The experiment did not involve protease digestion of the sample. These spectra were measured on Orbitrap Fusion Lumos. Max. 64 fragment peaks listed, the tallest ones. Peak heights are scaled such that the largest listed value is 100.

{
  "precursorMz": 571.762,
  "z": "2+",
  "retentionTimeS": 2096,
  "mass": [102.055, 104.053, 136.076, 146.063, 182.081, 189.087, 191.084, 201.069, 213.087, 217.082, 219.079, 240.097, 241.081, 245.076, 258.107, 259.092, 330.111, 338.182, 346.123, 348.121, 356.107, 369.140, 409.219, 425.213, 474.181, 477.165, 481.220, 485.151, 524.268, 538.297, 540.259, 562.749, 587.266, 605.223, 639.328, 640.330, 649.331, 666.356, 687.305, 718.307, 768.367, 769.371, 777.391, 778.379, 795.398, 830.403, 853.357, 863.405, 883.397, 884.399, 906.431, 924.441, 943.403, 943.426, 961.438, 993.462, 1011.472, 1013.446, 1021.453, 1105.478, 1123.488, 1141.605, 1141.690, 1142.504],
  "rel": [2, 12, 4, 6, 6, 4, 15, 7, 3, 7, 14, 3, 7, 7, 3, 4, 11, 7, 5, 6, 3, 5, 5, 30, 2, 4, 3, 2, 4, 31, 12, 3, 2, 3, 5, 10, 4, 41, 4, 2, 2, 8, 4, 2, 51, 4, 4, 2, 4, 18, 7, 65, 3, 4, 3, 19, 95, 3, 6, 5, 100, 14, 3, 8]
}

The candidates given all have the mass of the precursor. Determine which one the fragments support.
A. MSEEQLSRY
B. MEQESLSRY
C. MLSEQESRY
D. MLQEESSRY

Best fit: A

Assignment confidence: 99%
Assignments:
102.06 → E immonium
104.05 → M immonium
136.08 → Y immonium
182.08 → y1
189.09 → SE-CO internal
191.08 → a2
201.07 → b2-H2O
217.08 → SE internal
219.08 → b2
241.08 → EE-H2O internal
259.09 → EE internal
330.11 → b3-H2O
338.18 → y2
346.12 → SEE internal
348.12 → b3
425.21 → y3
474.18 → SEEQ internal
477.17 → b4
481.22 → b8^2
538.30 → y4
562.75 → prec-H2O^2
605.22 → b5
649.33 → y5-NH3
666.36 → y5
718.31 → b6
777.39 → y6-H2O
795.40 → y6
906.43 → y7-H2O
924.44 → y7
943.43 → b8-H2O
961.44 → b8
993.46 → y8-H2O
1011.47 → y8
Probable second peptide in the scan: QEDEVMRAY/2 at m/z 570.75, with b2 258.11, y3 409.22, y4 540.26, y5 639.33, y6 768.37, y7 883.40